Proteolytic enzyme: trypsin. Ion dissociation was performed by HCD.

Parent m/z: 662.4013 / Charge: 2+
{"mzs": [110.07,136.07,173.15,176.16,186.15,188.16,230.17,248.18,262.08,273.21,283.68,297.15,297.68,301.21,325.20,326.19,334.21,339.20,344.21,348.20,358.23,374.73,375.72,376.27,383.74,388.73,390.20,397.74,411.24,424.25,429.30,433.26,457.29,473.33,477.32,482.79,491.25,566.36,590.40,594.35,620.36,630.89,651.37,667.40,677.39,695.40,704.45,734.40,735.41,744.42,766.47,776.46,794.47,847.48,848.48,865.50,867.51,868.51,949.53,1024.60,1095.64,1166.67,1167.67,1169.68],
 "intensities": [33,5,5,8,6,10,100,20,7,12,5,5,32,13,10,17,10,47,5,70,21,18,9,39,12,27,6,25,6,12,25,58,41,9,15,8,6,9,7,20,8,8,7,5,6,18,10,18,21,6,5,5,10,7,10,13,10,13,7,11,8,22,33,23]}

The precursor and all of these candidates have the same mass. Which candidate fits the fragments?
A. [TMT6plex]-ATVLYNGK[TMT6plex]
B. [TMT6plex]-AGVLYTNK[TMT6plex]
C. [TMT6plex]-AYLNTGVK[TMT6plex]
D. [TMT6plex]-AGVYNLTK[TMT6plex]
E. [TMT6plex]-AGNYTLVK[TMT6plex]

[TMT6plex]-AGVYNLTK[TMT6plex] (D).

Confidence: very high
Peak annotations: imm(Y) = 136.07, tag ion = 230.17, a1 = 273.21, b1 = 301.21, y4-NH3++ = 344.21, b2 = 358.23, y1 = 376.27, a3 = 429.30, b3 = 457.29, y2 = 477.32, y3 = 590.40, b4 = 620.36, y4 = 704.45, b5 = 734.40, b6 = 847.48, y5 = 867.51